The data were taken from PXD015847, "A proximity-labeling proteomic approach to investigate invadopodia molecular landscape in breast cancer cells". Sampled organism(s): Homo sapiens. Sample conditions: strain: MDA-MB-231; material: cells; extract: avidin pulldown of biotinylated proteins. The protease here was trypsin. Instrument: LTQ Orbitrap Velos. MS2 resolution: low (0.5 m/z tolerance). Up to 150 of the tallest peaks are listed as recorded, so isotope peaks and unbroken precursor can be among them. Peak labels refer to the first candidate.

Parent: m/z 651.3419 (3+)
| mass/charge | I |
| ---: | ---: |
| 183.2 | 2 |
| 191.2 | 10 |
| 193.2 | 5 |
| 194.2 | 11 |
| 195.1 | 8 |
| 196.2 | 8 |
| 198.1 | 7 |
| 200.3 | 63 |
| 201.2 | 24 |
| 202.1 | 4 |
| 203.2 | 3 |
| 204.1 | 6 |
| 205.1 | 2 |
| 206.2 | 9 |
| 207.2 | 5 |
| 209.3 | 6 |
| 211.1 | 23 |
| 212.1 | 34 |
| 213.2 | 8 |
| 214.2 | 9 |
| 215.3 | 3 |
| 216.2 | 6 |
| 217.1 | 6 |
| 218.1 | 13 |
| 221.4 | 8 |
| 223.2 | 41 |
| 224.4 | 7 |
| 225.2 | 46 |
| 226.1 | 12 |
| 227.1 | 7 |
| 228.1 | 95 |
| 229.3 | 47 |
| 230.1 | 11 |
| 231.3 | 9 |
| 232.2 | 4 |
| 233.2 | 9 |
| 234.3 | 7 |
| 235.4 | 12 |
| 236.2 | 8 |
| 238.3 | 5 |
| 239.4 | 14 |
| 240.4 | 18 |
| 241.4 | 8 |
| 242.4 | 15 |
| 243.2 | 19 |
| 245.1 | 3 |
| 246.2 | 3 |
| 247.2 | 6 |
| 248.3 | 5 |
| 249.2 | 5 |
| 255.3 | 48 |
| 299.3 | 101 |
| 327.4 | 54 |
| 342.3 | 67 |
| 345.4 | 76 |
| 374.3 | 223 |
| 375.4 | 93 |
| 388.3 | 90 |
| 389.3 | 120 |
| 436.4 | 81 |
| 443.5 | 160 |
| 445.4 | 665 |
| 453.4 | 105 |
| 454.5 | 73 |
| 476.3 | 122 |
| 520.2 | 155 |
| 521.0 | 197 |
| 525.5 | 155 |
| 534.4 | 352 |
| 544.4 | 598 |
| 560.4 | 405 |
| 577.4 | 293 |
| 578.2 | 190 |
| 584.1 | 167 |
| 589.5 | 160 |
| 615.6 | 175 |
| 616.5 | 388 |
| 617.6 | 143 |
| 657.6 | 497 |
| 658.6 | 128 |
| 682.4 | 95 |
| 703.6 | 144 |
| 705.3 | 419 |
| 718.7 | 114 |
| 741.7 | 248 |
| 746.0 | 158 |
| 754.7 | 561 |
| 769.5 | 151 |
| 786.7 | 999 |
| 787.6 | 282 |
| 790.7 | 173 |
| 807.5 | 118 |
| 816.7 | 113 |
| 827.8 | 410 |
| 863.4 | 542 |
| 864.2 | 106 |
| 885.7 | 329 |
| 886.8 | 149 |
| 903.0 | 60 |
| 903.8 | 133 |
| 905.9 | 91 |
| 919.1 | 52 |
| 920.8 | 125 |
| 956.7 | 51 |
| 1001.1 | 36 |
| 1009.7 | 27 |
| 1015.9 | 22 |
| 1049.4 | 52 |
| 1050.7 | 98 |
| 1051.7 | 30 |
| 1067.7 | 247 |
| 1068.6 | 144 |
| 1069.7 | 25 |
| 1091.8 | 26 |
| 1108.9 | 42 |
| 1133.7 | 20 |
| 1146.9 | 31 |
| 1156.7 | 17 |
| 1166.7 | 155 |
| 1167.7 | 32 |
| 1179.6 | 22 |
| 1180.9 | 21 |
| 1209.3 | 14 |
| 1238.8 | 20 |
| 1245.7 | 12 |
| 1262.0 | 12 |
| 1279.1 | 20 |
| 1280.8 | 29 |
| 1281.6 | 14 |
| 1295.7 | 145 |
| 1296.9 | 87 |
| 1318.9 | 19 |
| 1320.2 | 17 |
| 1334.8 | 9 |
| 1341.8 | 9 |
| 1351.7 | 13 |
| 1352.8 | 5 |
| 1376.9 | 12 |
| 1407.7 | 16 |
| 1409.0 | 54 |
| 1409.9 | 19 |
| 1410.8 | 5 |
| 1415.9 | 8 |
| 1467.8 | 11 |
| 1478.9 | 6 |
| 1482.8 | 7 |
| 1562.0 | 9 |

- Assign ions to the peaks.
  374.3 is y3 +NLK | 445.4 is y4 +A | 223.2 is y4^2 | 544.4 is y5 +V | 657.6 is y6 +L | 786.7 is y7 +E | 885.7 is y8 +V | 443.5 is y8^2 | 1146.9 is y10 +NF | 741.7 is y12^2 +YD(cam) | 827.8 is y14^2 +TA | 863.4 is y15^2 +A | 228.1 is b2 +NL | 299.3 is b3 +A | 1067.7 is b9 | 534.4 is b9^2 | 1166.7 is b10 +V | 584.1 is b10^2 | 1295.7 is b11 +E | 705.3 is b12^2 +L | 754.7 is b13^2 +V | 903.8 is b16^2 +ANL | 769.5 is y7-NH3 | 211.1 is b2-NH3 | 453.4 is b5-H2O | 525.5 is b9-H2O^2 | 200.3 is a2 | 658.6 is y6 iso1 | 787.6 is y7 iso1 | 886.8 is y8 iso1 | 1068.6 is b9 iso1 | 1167.7 is b10 iso1 | 1296.9 is b11 iso1

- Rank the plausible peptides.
  NLATAYD(cam)NFVELVANLK 85%; or something unlisted 15%

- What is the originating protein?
  Programmed cell death 6-interacting protein (PDCD6IP, Q8WUM4), residues 655 to 671.

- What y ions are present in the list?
  y3, y4, y5, y6, y7, y8, y10, y12, y14 and y15.